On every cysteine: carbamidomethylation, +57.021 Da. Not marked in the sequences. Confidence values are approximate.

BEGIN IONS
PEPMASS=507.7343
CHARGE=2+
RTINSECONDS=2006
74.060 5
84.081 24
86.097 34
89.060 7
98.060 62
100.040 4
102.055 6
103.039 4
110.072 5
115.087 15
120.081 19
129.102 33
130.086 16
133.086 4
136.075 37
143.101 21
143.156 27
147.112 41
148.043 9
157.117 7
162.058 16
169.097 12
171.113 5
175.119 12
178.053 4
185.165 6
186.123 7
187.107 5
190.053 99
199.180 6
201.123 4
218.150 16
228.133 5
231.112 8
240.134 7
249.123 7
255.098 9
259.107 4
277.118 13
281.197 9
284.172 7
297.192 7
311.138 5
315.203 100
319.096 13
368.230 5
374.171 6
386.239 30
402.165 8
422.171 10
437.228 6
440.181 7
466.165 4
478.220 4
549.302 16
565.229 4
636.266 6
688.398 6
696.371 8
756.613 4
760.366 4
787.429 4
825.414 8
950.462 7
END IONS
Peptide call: [+42.0106]-M[+15.9949]EFYAPAK
Estimated probability: 0.99
PTMs: acetylation on the N-terminus and oxidation on M1
Monoisotopic mass: 1013.4528 Da
Error: +1.2 ppm
Explained intensity: 65%
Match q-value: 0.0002
Measured neutral mass: 1013.454 Da
Stretches of unproven order: none
Assigned peaks: [(147.112, "y1"), (218.150, "y2"), (315.203, "y3"), (386.239, "y4"), (549.302, "y5"), (696.371, "y6"), (825.414, "y7"), (190.053, "b1"), (319.096, "b2"), (466.165, "b3"), (129.102, "y1-H2O"), (130.086, "y1-NH3"), (201.123, "y2-NH3"), (297.192, "y3-H2O"), (368.230, "y4-H2O"), (255.098, "b2-CH4SO"), (402.165, "b3-CH4SO"), (565.229, "b4-CH4SO"), (636.266, "b5-CH4SO"), (162.058, "a1"), (169.097, "internal AP"), (240.134, "internal APA"), (249.123, "internal EF-CO"), (259.107, "internal EF-H2O"), (277.118, "internal EF"), (311.138, "internal FY"), (422.171, "internal EFY-H2O"), (440.181, "internal EFY"), (84.081, "immonium K-NH3"), (102.055, "immonium E"), (120.081, "immonium F"), (136.075, "immonium Y")]

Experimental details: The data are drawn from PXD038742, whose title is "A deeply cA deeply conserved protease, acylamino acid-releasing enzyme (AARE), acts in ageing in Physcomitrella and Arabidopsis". Experimental condition: organism: Physcomitrella patens. The digestion used trypsin. The mass spectrometer used for acquisition was Q Exactive.